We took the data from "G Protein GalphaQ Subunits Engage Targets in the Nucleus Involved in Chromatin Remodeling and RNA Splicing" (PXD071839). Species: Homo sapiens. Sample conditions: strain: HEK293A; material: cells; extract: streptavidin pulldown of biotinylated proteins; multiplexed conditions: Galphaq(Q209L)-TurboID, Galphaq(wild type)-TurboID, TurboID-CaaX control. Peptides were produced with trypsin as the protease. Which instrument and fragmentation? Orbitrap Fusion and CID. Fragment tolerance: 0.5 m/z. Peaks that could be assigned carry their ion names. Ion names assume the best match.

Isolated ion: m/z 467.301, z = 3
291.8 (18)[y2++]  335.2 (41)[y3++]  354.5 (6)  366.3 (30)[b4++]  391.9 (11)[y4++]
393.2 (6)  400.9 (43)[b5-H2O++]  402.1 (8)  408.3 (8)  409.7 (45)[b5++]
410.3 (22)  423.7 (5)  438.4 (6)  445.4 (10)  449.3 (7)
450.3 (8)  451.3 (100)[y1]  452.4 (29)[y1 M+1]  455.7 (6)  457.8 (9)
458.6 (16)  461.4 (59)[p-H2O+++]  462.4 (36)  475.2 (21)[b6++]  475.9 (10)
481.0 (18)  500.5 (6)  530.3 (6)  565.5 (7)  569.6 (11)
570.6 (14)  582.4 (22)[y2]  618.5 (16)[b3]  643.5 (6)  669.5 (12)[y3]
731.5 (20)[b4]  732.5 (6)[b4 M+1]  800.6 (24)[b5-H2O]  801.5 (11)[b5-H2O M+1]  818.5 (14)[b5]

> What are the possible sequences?
[TMTpro]-SLLLSMK[TMTpro]
Match confidence: very strong

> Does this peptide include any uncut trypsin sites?
No missed cleavages.

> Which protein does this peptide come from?
Centrosomal protein of 72 kDa (CEP72, Q9P209), residues 532 to 538.

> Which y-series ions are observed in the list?
y1, y2, y3 and y4.